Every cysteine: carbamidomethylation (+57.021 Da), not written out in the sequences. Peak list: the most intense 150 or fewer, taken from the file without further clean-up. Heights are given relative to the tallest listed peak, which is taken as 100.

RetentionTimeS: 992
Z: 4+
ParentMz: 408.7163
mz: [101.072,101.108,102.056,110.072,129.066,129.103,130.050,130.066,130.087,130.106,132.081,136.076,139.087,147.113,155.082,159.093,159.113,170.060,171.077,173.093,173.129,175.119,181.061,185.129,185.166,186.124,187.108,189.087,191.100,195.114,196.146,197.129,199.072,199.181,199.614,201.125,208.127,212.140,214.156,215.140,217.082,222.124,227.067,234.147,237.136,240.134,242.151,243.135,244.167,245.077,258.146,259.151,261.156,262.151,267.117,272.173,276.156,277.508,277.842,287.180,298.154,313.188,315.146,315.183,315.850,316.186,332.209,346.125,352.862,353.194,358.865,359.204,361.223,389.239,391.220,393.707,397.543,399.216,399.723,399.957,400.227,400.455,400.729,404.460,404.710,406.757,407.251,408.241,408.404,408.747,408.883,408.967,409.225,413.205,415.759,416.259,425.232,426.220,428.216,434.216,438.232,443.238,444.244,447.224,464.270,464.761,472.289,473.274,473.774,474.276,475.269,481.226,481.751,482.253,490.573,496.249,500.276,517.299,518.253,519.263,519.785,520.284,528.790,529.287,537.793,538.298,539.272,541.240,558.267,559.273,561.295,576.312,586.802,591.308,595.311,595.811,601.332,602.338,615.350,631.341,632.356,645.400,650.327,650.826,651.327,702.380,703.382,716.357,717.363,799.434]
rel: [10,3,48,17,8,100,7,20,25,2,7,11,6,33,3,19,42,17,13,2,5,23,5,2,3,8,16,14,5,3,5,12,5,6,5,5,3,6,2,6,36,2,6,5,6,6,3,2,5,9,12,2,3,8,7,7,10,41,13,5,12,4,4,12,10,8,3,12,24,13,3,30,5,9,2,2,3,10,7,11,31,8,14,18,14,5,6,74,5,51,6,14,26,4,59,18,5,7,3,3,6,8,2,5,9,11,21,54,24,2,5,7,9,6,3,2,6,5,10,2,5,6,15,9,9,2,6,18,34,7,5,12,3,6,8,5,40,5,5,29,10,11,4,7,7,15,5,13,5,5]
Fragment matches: 147.113 -> y1, 276.156 -> y2, 389.239 -> y3, 517.299 -> y4, 645.400 -> y5, 415.759 -> y7 2+, 277.508 -> y7 3+, 473.274 -> y8 2+, 315.850 -> y8 3+, 537.793 -> y9 2+, 358.865 -> y9 3+, 595.311 -> y10 2+, 315.183 -> b2, 443.238 -> b3, 222.124 -> b3 2+, 558.267 -> b4, 129.103 -> y1-H2O, 130.087 -> y1-NH3, 258.146 -> y2-H2O, 130.066 -> y2-NH3 2+, 500.276 -> y4-NH3, 406.757 -> y7-H2O 2+, 464.270 -> y8-H2O 2+, 464.761 -> y8-NH3 2+, 528.790 -> y9-H2O 2+, 650.327 -> y11-H2O 2+, 650.826 -> y11-NH3 2+, 298.154 -> b2-NH3, 425.232 -> b3-H2O, 426.220 -> b3-NH3, 541.240 -> b4-NH3, 101.108 -> a1, 404.460 -> precursor-NH3 4+, 101.072 -> imm(Q), 102.056 -> imm(E), 159.093 -> imm(W), 259.151 -> y2-H2O iso1, 277.842 -> y7 3+ iso1, 316.186 -> y8 3+ iso1, 404.710 -> precursor-NH3 4+ iso1, 416.259 -> y7 2+ iso1, 444.244 -> b3 iso1, 473.774 -> y8 2+ iso1, 474.276 -> y8 2+ iso2, 529.287 -> y9-H2O 2+ iso1, 538.298 -> y9 2+ iso1, 559.273 -> b4 iso1, 595.811 -> y10 2+ iso1, 651.327 -> y11-NH3 2+ iso1
Suggested sequence: KWQDEDGKKQLEK - 99%
Modified residues: none | Monoisotopic mass: 1630.8315 Da | Precursor mass error: +2.8 ppm | Protein match: Large ribosomal subunit protein uL3 (RPL3, P39023) | Species: Homo sapiens | Measured neutral mass: 1630.836 Da | Residues the ladder does not order: K1-W2, G7-K8

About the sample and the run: Sample from Homo sapiens. Sample details: strain: HUVEC; material: endothelial cell lysate immunoprecipitate; treatment: VEGF; time: 60 min; method: nanoLC-MS/MS Q Exactive, label-free DDA. Digestion protease: trypsin. Fragmentation by HCD.